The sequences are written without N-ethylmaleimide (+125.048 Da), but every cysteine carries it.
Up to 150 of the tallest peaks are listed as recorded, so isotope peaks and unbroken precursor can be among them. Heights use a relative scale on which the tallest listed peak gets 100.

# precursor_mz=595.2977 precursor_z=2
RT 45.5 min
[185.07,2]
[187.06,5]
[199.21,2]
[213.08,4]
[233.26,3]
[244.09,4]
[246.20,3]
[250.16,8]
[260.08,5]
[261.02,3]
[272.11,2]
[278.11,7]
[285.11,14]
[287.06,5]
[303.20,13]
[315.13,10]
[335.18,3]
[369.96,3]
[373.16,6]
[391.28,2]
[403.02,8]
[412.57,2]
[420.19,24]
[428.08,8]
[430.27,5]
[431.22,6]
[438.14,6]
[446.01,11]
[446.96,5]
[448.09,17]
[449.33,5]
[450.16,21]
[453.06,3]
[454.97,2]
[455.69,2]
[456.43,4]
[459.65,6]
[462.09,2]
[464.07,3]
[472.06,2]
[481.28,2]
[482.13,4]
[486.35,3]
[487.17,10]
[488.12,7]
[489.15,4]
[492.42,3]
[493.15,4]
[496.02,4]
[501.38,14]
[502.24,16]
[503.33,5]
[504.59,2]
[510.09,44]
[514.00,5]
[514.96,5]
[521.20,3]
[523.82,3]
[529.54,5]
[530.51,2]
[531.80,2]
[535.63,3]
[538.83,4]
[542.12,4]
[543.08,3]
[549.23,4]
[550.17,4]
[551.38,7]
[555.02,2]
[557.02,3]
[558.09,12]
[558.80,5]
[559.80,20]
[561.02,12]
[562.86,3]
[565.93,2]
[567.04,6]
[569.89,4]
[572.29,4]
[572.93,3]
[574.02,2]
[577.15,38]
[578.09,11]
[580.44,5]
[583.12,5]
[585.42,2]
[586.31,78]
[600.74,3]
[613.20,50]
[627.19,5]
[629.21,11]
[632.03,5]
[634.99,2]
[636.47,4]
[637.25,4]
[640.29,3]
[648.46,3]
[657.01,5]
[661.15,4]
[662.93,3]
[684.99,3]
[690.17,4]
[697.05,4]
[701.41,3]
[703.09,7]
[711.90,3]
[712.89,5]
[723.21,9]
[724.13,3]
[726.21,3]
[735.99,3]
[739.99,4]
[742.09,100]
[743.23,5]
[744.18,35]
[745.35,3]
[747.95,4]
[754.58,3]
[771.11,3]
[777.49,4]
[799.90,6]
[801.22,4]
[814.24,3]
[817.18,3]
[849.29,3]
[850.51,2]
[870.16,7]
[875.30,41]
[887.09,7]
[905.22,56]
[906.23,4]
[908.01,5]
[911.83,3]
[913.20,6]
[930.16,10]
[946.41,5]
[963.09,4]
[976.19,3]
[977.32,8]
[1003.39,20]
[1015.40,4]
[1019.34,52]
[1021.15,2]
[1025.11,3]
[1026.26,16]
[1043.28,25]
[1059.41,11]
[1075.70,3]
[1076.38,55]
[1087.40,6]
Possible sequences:
- GEGAMDAANILK 99%
Bonds covered: 10 of 11 | Residues the ladder does not order: G1-E2
Assignments: 260.08 y2 | 315.13 y6^2 or b4 | 373.16 y3 | 428.08 b5-H2O | 446.01 b5 | 487.17 y4 | 502.24 y10^2 | 586.31 precursor-H2O^2 | 629.21 y6 | 632.03 b7 | 703.09 b8 | 726.21 y7-H2O | 744.18 y7 | 745.35 y7+i | 817.18 b9 | 875.30 y8 | 913.20 b10-NH3 | 930.16 b10 | 946.41 y9 | 1003.39 y10 | 1026.26 b11-NH3 | 1043.28 b11

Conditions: Proteins were digested with trypsin. The measurements used Orbitrap Fusion Lumos as the mass spectrometer and CID for fragmentation. Expect fragment mass errors of up to 0.5 m/z.